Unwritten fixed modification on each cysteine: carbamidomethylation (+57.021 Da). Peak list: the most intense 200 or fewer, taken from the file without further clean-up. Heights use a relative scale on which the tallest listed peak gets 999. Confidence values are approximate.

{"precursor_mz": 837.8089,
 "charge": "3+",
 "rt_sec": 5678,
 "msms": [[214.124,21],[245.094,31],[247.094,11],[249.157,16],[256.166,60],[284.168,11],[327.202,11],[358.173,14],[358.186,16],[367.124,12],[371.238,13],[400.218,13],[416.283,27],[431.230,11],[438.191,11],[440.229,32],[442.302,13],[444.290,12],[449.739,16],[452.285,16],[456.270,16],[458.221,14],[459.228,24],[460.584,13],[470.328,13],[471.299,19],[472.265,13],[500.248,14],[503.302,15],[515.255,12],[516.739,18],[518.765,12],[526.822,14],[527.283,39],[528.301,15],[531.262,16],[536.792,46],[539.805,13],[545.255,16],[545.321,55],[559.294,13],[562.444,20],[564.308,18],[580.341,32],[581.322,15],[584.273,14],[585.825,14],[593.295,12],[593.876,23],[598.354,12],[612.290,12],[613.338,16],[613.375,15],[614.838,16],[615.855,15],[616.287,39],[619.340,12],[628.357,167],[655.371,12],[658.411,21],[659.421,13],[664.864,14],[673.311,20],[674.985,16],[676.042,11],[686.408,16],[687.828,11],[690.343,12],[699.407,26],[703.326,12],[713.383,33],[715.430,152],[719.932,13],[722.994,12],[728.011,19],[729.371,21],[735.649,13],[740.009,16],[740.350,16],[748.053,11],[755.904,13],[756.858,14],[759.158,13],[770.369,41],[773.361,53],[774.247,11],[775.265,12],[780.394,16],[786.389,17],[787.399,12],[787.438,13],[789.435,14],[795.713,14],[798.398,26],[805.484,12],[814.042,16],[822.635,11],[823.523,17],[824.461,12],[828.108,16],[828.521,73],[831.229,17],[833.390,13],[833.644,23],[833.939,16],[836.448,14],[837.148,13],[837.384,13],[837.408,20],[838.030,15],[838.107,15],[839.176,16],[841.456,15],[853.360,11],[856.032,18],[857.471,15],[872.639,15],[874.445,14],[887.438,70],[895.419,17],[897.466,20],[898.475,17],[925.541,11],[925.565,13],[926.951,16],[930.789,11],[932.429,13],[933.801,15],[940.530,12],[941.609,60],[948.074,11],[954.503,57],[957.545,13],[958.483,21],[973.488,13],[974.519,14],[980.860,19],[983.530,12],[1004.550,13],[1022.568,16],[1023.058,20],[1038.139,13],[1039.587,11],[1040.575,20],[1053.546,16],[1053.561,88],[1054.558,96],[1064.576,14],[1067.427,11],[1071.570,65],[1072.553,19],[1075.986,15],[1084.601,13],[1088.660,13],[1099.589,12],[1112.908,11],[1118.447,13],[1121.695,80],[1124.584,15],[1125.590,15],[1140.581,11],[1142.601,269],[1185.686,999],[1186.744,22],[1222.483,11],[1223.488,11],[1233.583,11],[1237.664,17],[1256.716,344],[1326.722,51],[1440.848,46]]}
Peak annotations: 416.283: y4; 545.321: y5 +E; 658.411: y6 +I; 715.430: y7 +G; 828.521: y8 +L; 941.609: y9 +L; 471.299: y9²⁺; 1088.660: y10 +M(+15.99); 1185.686: y11 +P; 1256.716: y12 +A; 1440.848: y14 +AI; 957.545: y19²⁺; 256.166: b3 +GVV; 598.354: b6 +LTQ; 713.383: b7 +D; 1071.570: b11; 1142.601: b12 +A; 1326.722: b14 +IA; 528.301: y5-NH3; 1121.695: y11-CH4SO; 452.285: b5-H2O; 580.341: b6-H2O; 581.322: b6-NH3; 954.503: b10-H2O; 1053.561: b11-H2O; 1054.558: b11-NH3; 1124.584: b12-H2O; 1237.664: b13-H2O; 245.094: internal-PM(+15.99); 431.230: internal-M(+15.99)LLG; 458.221: internal-LTQD; 1125.590: b12-H2O iso1
Candidate: GVVLTQDGTTVAIAPM(+15.99)LLGIEVGLK
Chance of being right: 99%
Modified residues: oxidation on M16
Mass error: +0.8 ppm
Matched intensity: 54%
Bonds covered: 14 of 24
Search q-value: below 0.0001

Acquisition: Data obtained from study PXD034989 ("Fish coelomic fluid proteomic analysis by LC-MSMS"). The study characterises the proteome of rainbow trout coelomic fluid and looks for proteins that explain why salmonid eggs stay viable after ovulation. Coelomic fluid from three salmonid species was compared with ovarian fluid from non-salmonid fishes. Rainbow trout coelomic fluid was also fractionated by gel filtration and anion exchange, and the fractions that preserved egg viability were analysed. Digestion protease: trypsin. Spectrometer: timsTOF Pro.